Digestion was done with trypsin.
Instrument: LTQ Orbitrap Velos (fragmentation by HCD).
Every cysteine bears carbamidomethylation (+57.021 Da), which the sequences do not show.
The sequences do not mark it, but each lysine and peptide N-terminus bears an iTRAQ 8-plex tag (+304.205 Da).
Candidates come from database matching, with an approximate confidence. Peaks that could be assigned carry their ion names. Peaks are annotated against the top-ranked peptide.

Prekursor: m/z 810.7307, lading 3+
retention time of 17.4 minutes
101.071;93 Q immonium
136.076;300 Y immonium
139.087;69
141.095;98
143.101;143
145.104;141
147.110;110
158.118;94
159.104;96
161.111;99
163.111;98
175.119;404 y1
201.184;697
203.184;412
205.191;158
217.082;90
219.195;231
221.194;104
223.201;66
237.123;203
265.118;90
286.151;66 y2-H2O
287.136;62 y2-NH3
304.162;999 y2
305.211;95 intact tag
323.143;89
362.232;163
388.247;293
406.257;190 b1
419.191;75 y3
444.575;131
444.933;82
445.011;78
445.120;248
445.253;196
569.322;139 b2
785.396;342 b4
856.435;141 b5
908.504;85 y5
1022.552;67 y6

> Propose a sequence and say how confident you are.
{"TYTDAM(ox)QNYNGKDER": 0.99}

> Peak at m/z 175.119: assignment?
Ion y1 is the peak at m/z 175.119: the last residue (R), charge 1+.

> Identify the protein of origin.
Tetraspanin (Tspan7, A0A9K3Y7X8, Rattus norvegicus), residues 123 to 137.